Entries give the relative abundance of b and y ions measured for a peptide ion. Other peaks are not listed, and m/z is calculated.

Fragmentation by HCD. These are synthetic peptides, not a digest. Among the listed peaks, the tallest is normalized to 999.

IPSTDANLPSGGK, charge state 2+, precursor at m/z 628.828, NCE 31
147.1128 96 y1
204.1343 38 y2
211.1441 192 b2
261.1557 91 y3
298.1761 48 b3
348.1878 55 y4
372.2060 15 y8^2
399.2238 27 b4
445.2405 779 y5
514.2507 40 b5
523.7593 13 y11^2
558.3246 119 y6
572.2856 999 y12^2
672.3675 130 y7
699.3308 97 b7
743.4046 224 y8
812.4149 46 b8
858.4316 214 y9
959.4792 267 y10
1046.5112 510 y11
1110.5426 6 b12
1143.5641 123 y12

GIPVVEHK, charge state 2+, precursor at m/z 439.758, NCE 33
147.1128 279 y1
171.1128 177 b2
268.1656 11 b3
284.1717 670 y2
354.7056 982 y6^2
411.2476 189 y7^2
413.2143 234 y3
512.2827 999 y4
611.3511 664 y5
708.4039 779 y6

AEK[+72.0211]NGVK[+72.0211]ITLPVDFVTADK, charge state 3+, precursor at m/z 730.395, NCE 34
147.1128 42 y1
201.0870 57 b2
262.1397 51 y2
333.1768 45 y3
398.1978 7 y7^2
401.2031 136 b3
434.2245 222 y4
436.2296 139 b7^2
492.7717 7 b8^2
496.2584 216 y9^2
515.2460 45 b4
533.2930 80 y5
543.2955 41 b9^2
552.8004 11 y10^2
572.2675 61 b5
671.3359 245 b6
680.3614 124 y6
755.4116 8 b13^2
795.3883 242 y7
871.4520 164 b7
894.4567 112 y8
984.5360 24 b8
991.5095 999 y9
1085.5837 32 b9
1104.5935 108 y10
1205.6412 139 y11
1318.7253 49 y12

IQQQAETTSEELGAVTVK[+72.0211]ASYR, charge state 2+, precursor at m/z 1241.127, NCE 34
175.1190 388 y1
242.1499 544 b2
338.1823 109 y2
370.2085 272 b3
425.2143 248 y3
496.2514 300 y4
569.3042 101 b5
696.3675 625 y5
795.4359 128 y6
896.4836 533 y7
995.5520 359 y8
1066.5891 248 y9
1123.6106 999 y10
1236.6947 516 y11
1365.7373 345 y12
1494.7799 264 y13
1581.8119 542 y14
1682.8595 426 y15
1783.9072 431 y16
1912.9498 199 y17
1983.9869 121 y18

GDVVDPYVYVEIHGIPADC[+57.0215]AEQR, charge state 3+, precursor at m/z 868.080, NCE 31
173.0557 89 b2
175.1190 705 y1
252.1323 6 y4^2
272.1241 999 b3
303.1775 77 y2
371.1925 101 b4
473.7060 73 y8^2
503.2572 9 y4
583.2722 5 b6
627.2882 134 y11^2
663.2879 153 y5
743.8643 14 b13^2
748.3516 103 y13^2
828.9171 18 b15^2
845.4039 25 b8
877.4434 81 b16^2
879.4174 250 y15^2
928.9516 136 y16^2
946.4047 561 y8
1008.4673 8 b9
1010.4833 25 y17^2
1059.0096 393 y18^2
1116.5103 504 y10
1116.5232 504 y19^2
1166.0574 98 y20^2
1253.5691 217 y11
1366.6532 132 y12
1495.6958 61 y13
1757.8275 11 y15

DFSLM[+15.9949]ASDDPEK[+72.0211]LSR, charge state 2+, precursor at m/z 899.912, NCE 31
175.1190 241 y1
262.1510 353 y2
263.1026 235 b2
350.1347 348 b3
375.2350 126 y3
458.7404 17 y7^2
463.2187 111 b4
516.2538 10 y8^2
559.7698 8 y9^2
575.3511 83 y4
610.2542 70 b5
668.8061 32 y11^2
681.2913 55 b6
704.3937 32 y5
725.3481 16 y12^2
768.3232 6 b7
801.4465 999 y6
916.4734 174 y7
1031.5004 214 y8
1118.5323 516 y9
1189.5696 509 y10
1336.6050 230 y11
1424.5886 8 b12
1449.6890 38 y12

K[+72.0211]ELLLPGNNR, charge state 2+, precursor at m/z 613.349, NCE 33
175.1190 84 y1
279.1432 10 y5^2
289.1619 9 y2
330.1660 343 b2
335.6852 8 y6^2
403.2048 7 y3
443.2500 462 b3
460.2263 35 y4
513.2905 15 y9^2
556.3341 91 b4
557.2791 999 y5
669.4182 13 b5
670.3631 368 y6
783.4471 312 y7
896.5312 450 y8
1025.5739 115 y9

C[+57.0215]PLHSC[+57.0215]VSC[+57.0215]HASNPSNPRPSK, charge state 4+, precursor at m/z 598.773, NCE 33
258.0907 241 b2
332.8456 196 y9^3
371.1747 276 b3
584.3515 999 y5
674.6392 316 y18^3
698.3944 604 y6
755.8029 689 b13^2
882.4792 341 y8
1083.5542 248 y10

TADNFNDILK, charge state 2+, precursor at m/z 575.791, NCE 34
147.1128 575 y1
173.0921 999 b2
260.1969 496 y2
288.1190 234 b3
373.2809 300 y3
488.3079 368 y4
549.2303 52 b5